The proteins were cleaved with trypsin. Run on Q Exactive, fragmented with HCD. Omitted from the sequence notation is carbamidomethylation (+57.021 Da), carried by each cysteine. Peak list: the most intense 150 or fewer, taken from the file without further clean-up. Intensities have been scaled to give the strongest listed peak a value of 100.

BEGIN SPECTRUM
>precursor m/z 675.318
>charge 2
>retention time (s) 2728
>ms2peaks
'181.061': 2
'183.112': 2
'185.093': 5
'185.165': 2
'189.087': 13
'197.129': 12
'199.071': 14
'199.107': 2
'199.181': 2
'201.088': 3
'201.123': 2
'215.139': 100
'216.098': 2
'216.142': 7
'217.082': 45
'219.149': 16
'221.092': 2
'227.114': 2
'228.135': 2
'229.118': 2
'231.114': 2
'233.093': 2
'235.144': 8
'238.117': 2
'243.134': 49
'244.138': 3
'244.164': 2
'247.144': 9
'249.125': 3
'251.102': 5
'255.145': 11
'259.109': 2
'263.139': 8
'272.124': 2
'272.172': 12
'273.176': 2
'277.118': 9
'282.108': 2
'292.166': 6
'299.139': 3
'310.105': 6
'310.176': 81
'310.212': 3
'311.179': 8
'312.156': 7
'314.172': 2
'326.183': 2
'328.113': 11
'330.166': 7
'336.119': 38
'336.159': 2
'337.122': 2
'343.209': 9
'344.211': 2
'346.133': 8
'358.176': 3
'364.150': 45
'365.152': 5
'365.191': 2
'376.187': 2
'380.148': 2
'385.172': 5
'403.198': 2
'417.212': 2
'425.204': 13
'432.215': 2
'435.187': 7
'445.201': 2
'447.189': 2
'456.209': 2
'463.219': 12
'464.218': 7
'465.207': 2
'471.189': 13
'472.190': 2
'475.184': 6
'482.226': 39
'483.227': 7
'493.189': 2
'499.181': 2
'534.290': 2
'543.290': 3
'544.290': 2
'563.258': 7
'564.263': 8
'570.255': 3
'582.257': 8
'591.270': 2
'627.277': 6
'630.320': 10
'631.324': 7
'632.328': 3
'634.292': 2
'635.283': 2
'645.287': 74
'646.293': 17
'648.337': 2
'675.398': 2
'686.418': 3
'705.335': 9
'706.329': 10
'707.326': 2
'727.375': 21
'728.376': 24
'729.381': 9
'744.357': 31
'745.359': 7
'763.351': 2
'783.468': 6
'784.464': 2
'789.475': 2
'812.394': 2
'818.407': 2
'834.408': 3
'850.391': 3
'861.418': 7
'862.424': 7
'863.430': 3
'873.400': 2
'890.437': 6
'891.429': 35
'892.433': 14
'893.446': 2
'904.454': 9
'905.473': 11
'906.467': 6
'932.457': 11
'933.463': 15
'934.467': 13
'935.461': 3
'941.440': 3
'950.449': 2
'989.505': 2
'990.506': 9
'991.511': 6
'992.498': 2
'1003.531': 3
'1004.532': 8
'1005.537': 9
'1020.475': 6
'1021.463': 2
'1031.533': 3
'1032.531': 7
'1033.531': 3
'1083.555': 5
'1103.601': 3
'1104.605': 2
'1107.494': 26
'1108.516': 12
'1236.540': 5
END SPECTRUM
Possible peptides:
* LESEFVYGDYK (very high)
Elemental formula: C63H88N12O21; Monoisotopic mass: 1348.6187 Da; Backbone bonds with an ion: 9 of 10; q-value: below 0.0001; Order not fixed by the main ion series: Y10-K11
Ions assigned:
310.18	y2
425.20	y3
482.23	y4
645.29	y5
744.36	y6
891.43	y7
1020.48	y8
1107.49	y9
1236.54	y10
243.13	b2
330.17	b3
292.17	y2-H2O
627.28	y5-H2O
312.16	b3-H2O
850.39	b7-H2O
215.14	a2
189.09	int. ES-CO
199.07	int. ES-H2O
217.08	int. ES
219.15	int. FV-CO
221.09	int. YG
235.14	int. VY-CO
247.14	int. FV
249.13	int. EF-CO
259.11	int. EF-H2O
263.14	int. VY
277.12	int. EF
336.12	int. YGD
358.18	int. EFV-H2O
364.15	int. SEF
376.19	int. EFV
435.19	int. VYGD
463.22	int. SEFV
493.19	int. ESEF
499.18	int. YGDY
216.14	a2 isotope
244.14	b2 isotope
311.18	y2 isotope
337.12	int. YGD isotope
365.15	int. SEF isotope
464.22	int. SEFV isotope
483.23	y4 isotope
646.29	y5 isotope
745.36	y6 isotope
892.43	y7 isotope
Likely interfering peptide: SRFGDAAVGAVVYPSAEAPR (3+), giving y2 272.17, y3 343.21, y5 543.29, b5 563.26, y6 630.32, b6 634.29, b7 705.34, y7 727.38, b9 861.42, y8 890.44, b10 932.46, y9 989.51, b11 1031.53